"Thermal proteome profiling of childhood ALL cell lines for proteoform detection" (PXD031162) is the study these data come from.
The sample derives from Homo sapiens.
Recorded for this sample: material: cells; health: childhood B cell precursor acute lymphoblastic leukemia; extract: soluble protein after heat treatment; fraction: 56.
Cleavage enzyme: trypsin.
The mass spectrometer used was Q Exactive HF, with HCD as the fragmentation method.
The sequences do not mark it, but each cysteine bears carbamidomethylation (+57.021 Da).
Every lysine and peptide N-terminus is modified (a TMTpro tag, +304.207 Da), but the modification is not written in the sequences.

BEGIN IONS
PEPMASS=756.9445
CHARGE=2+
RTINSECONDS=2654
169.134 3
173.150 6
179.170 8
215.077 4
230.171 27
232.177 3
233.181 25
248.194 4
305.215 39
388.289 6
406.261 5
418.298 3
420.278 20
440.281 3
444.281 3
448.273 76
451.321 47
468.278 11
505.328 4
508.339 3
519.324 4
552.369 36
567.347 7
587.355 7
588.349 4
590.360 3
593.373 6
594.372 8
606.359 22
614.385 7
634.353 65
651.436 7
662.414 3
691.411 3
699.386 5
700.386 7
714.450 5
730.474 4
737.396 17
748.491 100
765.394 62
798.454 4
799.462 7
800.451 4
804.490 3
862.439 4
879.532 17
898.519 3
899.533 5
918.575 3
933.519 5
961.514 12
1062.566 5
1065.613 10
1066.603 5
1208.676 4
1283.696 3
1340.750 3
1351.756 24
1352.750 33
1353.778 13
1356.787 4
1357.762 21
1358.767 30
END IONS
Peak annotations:
  748.49 y4
  448.27 b1
  634.35 b2
  765.39 b3
  451.32 y1
  305.22 intact tag
  552.37 y2
  606.36 a2
  420.28 a1
  737.40 a3
  879.53 y5
  961.51 b5
  1065.61 y6
  651.44 y3
  933.52 a5
  1062.57 b6
  730.47 y4-H2O
  862.44 b4
Call: E[+14.0157]WMPVTK
Assignment confidence: fairly confident, 90%
PTMs: methylation on E1
Formula: C58[13C]14H115N11[15N]4O17S
Calculated mass: 1511.8667 Da
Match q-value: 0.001
Protein match: Small ribosomal subunit protein uS5 (RPS2, P15880)
Protein positions: 59-65
Species: Homo sapiens
Observed mass: 1511.874 Da
Order not shown by the fragments: none